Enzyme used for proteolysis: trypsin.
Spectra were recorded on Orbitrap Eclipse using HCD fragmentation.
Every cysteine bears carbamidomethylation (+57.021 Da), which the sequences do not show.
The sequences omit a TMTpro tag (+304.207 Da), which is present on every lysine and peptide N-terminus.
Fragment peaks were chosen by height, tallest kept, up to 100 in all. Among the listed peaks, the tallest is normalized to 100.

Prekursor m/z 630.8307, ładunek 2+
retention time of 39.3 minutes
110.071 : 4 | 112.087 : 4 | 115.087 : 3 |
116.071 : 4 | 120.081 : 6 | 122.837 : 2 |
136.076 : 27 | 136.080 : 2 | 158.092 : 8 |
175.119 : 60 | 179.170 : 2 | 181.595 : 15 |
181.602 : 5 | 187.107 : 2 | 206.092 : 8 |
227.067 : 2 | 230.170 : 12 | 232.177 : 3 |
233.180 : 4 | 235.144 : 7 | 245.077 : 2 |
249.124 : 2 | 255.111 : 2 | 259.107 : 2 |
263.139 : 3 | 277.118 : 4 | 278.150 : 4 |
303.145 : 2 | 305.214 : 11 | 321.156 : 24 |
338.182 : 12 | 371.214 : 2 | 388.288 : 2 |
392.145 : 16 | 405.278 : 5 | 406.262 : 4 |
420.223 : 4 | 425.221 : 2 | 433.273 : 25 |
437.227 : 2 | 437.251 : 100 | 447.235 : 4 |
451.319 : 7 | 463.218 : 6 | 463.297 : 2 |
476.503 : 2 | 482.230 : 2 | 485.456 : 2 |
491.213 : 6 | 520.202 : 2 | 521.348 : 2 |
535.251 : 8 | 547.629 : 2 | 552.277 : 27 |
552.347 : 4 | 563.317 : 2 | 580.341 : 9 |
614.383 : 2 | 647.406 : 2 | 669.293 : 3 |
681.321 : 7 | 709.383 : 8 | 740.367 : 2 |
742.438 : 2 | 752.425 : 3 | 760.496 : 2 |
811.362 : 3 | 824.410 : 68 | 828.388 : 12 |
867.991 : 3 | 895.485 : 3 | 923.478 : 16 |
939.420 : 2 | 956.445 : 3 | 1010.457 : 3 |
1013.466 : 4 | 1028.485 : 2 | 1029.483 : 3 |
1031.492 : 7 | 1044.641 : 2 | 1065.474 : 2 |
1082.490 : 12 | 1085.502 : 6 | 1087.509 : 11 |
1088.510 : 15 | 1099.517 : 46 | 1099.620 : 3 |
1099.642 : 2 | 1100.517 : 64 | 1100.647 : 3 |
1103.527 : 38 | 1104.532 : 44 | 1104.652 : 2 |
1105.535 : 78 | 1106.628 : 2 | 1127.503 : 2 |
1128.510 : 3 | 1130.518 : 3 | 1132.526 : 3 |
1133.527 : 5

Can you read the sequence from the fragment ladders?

Precursor m/z 630.8307, charge 2+, neutral mass 1259.647 Da.

We read the y series from the C-terminus, starting from water plus a proton (19.018):
y1 175.119: +156.101 = R
y2 338.182: +163.063 = Y
y3 437.251: +99.069 = V
y4 552.277: +115.026 = D
y5 681.321: +129.044 = E
y6 828.388: +147.067 = F
Difference between MH+ and the last y ion: 432.27 = Q with the terminal +304.21

b-ion series, N-terminus onward, starting at 1.007 (a proton):
b1 433.273: +432.266 = Q with the terminal +304.21
b2 580.341: +147.068 = F
b3 709.383: +129.042 = E
b4 824.410: +115.027 = D
b5 923.478: +99.068 = V
The gap from the last b ion to the whole peptide (MH+, less water) is 319.17, which corresponds to possibly R + Y (order not shown)

QFEDVYR, calculated mass 1259.647 Da, is the peptide that was matched.

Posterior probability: 0.99
Fragment ions: 112.087 imm. R-NH3, 120.081 imm. F, 136.076 imm. Y, 158.092 y1-NH3, 175.119 y1, 227.067 ED-H2O internal, 235.144 VY-CO internal, 245.077 ED internal, 249.124 FE-CO internal, 259.107 FE-H2O internal, 263.139 VY internal, 277.118 FE internal, 305.214 whole tag, 321.156 y2-NH3, 338.182 y2, 392.145 FED internal, 405.278 a1, 420.223 y3-NH3, 433.273 b1, 437.251 y3, 491.213 FEDV internal, 535.251 y4-NH3, 552.277 y4, 552.347 a2, 563.317 b2-NH3, 580.341 b2, 681.321 y5, 709.383 b3, 811.362 y6-NH3, 824.410 b4, 828.388 y6, 895.485 a5, 923.478 b5